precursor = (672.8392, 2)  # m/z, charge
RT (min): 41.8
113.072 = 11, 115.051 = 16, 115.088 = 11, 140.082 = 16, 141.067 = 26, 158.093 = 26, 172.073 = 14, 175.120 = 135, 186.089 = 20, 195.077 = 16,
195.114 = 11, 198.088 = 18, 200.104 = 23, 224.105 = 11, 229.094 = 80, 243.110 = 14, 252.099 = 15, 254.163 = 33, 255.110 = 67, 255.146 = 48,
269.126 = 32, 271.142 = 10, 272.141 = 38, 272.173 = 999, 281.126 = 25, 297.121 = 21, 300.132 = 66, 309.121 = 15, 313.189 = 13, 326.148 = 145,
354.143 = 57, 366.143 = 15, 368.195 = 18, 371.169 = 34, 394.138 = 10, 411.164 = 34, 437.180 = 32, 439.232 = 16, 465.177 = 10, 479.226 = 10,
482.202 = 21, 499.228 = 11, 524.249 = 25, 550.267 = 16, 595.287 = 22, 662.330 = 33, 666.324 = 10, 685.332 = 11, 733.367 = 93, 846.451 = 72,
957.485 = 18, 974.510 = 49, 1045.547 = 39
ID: GGNAAQLAQFDPR (almost certain, 99%)
PTMs: none
Calculated monoisotopic mass: 1343.6582 Da
Residues whose order the peaks leave open: Q9-D11
What each peak is: [(115.051, "b_2+"), (158.093, "y_1-NH3+"), (172.073, "int GN"), (175.120, "y_1+"), (186.089, "int NA"), (200.104, "int AQ"), (229.094, "b_3+"), (243.110, "int GNA"), (254.163, "y_2-H2O+"), (255.146, "y_2-NH3+"), (271.142, "int AAQ"), (272.173, "y_2+"), (300.132, "b_4+"), (313.189, "int AQL"), (354.143, "b_5-NH3+"), (371.169, "b_5+"), (482.202, "b_6-NH3+"), (499.228, "b_6+"), (595.287, "b_7-NH3+"), (662.330, "y_5+"), (666.324, "b_8-NH3+"), (733.367, "y_6+"), (846.451, "y_7+"), (957.485, "y_8-NH3+"), (974.510, "y_8+"), (1045.547, "y_9+")]

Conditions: Sample source (organism): Homo sapiens. Fragmentation | HCD.